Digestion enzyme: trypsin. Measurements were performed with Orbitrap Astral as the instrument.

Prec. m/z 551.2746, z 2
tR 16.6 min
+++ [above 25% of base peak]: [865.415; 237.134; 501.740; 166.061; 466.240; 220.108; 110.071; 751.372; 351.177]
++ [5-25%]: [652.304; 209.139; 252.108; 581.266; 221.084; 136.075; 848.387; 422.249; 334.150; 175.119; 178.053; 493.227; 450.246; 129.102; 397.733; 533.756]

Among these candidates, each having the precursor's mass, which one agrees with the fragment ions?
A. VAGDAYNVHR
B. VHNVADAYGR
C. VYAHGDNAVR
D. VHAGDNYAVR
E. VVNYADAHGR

Candidate B. Matches among the b and y ions: 2 for A, 10 for B, 2 for C, 4 for D and 2 for E.

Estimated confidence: 0.99
Interpreted peaks: {"110.071": "H immonium", "136.075": "Y immonium", "175.119": "y(1)", "209.139": "a(2)", "237.134": "b(2)", "252.108": "HN internal", "334.150": "b(3)-NH3", "351.177": "b(3)", "422.249": "a(4)", "450.246": "b(4)", "466.240": "y(4)", "493.227": "y(9)-NH3^2+", "501.740": "y(9)^2+", "581.266": "y(5)", "652.304": "y(6)", "751.372": "y(7)", "848.387": "y(8)-NH3", "865.415": "y(8)"}